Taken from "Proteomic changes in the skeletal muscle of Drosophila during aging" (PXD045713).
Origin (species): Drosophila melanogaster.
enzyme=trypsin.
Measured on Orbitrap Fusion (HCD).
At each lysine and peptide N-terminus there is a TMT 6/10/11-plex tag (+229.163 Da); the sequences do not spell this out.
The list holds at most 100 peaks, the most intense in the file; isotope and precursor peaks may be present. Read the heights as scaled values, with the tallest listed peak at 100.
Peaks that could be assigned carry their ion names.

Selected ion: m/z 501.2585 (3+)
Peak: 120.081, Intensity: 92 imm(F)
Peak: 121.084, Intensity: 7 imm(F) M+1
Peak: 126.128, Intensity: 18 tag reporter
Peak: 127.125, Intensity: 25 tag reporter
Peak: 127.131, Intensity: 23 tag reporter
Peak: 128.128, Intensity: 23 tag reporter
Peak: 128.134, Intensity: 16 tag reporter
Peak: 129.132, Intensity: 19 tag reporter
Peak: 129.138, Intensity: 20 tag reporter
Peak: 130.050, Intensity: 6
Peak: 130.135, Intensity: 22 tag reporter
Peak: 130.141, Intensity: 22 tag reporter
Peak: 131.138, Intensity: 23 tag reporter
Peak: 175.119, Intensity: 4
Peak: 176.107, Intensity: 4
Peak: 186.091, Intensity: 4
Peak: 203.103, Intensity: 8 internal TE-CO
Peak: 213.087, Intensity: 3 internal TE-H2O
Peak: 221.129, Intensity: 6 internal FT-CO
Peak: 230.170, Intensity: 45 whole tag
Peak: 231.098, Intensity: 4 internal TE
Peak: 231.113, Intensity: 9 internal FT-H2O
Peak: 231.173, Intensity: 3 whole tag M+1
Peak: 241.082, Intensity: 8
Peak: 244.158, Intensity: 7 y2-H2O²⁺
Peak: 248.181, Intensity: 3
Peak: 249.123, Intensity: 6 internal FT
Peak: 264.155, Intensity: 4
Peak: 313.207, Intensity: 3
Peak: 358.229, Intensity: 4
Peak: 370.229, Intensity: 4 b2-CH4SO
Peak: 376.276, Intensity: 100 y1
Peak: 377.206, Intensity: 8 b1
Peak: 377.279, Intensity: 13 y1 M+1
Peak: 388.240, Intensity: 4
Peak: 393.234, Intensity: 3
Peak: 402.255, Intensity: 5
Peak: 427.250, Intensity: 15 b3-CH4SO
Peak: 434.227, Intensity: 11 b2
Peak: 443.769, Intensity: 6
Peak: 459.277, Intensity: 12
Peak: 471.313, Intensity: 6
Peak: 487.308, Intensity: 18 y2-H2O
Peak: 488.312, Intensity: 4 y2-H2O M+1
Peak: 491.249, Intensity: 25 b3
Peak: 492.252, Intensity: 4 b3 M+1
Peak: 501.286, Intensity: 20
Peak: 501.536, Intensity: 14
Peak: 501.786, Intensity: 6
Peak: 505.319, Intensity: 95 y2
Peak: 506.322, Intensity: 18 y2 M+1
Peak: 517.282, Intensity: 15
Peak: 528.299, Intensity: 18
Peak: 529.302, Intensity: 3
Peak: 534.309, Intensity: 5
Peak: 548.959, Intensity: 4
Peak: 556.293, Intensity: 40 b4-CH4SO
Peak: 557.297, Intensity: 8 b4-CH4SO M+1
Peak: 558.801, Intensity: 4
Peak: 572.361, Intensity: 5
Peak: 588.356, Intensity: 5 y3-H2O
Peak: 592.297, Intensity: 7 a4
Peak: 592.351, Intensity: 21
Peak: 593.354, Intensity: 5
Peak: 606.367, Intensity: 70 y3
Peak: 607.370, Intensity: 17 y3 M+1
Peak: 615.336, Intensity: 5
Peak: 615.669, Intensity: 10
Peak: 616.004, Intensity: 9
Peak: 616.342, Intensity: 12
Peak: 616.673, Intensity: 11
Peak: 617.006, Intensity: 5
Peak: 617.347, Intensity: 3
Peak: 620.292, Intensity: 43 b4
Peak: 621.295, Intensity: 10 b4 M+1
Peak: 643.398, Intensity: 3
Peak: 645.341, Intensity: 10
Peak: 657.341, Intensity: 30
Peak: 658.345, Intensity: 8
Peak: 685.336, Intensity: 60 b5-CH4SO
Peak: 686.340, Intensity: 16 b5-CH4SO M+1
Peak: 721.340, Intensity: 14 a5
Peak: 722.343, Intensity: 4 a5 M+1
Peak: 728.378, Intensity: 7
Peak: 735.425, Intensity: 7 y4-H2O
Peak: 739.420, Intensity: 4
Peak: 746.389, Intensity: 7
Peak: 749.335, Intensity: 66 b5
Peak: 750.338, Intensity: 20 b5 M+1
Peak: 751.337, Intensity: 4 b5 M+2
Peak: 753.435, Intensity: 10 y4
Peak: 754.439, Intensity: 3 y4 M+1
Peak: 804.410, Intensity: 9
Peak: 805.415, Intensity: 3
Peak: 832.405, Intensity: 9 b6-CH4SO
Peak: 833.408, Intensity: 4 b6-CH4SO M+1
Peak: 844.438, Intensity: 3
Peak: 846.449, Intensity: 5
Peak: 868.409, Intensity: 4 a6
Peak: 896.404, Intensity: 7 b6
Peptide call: M[+15.9949]GGEEFTEK 0.99
Mods: oxidation on M1
Theoretical neutral mass: 1500.7536 Da
Precursor error: +0.1 ppm
Matched intensity: 77%
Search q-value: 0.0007
Protein match: Atlastin (atl, Q9VC57)
Location: 383-391
Neutral mass: 1500.754 Da